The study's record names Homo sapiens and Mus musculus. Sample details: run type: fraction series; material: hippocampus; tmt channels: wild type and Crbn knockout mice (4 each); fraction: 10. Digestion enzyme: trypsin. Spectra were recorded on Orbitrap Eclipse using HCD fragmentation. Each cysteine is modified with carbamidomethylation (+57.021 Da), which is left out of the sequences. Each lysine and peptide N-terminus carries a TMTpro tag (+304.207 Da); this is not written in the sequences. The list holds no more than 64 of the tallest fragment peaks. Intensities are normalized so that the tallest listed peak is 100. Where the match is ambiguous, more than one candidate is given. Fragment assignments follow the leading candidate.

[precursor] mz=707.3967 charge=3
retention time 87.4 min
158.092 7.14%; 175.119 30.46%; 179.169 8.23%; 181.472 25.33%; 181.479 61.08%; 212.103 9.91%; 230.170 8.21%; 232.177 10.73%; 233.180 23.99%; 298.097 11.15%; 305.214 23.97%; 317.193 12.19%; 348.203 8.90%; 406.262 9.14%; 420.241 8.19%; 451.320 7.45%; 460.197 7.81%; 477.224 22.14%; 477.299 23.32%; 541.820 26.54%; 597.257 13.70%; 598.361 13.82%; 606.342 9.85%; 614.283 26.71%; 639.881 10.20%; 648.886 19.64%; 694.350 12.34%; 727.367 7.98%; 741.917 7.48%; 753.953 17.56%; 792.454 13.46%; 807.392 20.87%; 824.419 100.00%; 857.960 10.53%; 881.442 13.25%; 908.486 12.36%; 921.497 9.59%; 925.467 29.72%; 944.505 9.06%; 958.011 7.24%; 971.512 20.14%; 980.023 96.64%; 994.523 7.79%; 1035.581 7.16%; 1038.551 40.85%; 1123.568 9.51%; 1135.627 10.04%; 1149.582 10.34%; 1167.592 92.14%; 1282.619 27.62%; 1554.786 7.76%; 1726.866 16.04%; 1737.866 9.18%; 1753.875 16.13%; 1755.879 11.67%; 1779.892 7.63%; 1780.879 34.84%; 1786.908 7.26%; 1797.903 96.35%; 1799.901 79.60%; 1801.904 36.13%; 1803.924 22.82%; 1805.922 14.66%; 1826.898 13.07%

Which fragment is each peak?
y1+ +R (175.119) | y3+ +AA (317.193) | y4+ +C (477.224) | y5+ +H (614.283) | y6+ +L (727.367) | y7+ +P (824.419) | y8+ +T (925.467) | y9+ +L (1038.551) | y10+ +E (1167.592) | y11+ +D (1282.619) | y12++ +K (857.960) | b1+ +T (406.262) | b3++ +KD (477.299) | b4++ +E (541.820) | b5++ +L (598.361) | b6++ +T (648.886) | b8++ +PL (753.953) | y1-NH3+ (158.092) | y4-NH3+ (460.197) | y5-NH3+ (597.257) | y7-NH3+ (807.392) | y10-H2O+ (1149.582) | b6-H2O++ (639.881) | int(HC) (298.097) | int(PLH) (348.203) | whole tag (305.214)

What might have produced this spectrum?
  TKDELTPLHCAAR (99%)

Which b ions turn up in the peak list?
b1, b3, b4, b5, b6 and b8.